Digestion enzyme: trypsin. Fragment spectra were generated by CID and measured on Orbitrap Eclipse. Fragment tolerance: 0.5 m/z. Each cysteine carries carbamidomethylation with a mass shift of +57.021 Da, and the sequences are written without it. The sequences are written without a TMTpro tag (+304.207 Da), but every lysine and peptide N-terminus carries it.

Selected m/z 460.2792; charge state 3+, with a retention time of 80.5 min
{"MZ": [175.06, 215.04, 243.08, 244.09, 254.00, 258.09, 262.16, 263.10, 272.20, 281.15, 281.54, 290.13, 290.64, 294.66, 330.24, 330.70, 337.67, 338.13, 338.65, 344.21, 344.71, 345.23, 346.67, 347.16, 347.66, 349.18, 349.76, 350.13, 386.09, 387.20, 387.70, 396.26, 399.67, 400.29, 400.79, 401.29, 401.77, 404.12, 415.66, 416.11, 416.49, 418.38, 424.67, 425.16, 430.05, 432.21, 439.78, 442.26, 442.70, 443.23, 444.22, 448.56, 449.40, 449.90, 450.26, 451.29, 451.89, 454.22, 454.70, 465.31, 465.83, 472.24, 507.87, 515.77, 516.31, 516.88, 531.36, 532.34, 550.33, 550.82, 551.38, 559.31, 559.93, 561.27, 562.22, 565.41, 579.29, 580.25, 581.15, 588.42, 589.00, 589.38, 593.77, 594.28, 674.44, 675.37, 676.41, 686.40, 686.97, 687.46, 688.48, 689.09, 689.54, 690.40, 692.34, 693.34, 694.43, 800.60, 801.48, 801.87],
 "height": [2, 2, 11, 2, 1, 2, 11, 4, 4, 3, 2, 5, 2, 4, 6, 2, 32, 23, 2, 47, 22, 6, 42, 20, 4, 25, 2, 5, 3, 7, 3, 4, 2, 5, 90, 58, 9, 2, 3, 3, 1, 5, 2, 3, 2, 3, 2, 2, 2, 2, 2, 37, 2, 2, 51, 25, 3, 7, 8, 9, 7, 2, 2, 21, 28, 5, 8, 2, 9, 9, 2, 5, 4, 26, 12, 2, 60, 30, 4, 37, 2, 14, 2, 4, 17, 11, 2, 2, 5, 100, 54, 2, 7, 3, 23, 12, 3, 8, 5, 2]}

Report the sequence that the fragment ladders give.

Precursor m/z 460.2792 at 3+ works out to 1377.816 Da neutral mass.

y ions in order from the C-terminus, measured from water plus a proton (19.018):
y2 262.16: +243.14 = tentatively D + Q, or E + N, or G + W, or R + S, order unknown
y3 349.18: +87.02 = S
y4 450.26: +101.08 = T
y5 579.29: +129.03 = E
y6 692.34: +113.05 = L/I
Last y ion to MH+: 686.48 = a gap that this step does not resolve

Take a proton (1.007) as the start and read the b series from the N-terminus:
b1 418.38: +417.37 = L/I with the terminal +304.21
b2 531.36: +112.98 = L/I
b3 588.42: +57.06 = G
b4 687.46: +99.04 = V
b5 800.60: +113.14 = L/I

Partial sequence: LLGVLETS[243.14]. I and L are not distinguished.

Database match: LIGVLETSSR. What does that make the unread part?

243.14: SR, 243.133 by calculation
The peptide's calculated mass is 1377.815 Da.

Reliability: 99%
Annotation: 262.16 is y_2; 290.13 is y_5++; 346.67 is y_6++; 349.18 is y_3; 396.26 is y_7++; 400.79 is b_5++; 418.38 is b_1; 432.21 is y_4-H2O; 450.26 is y_4; 465.31 is b_6++; 516.31 is b_7++; 531.36 is b_2; 532.34 is b_2 13C; 550.33 is b_8-H2O++; 561.27 is y_5-H2O; 562.22 is y_5-H2O 13C; 579.29 is y_5; 580.25 is y_5 13C; 588.42 is b_3; 687.46 is b_4; 688.48 is b_4 13C; 692.34 is y_6; 693.34 is y_6 13C; 800.60 is b_5; 801.48 is b_5 13C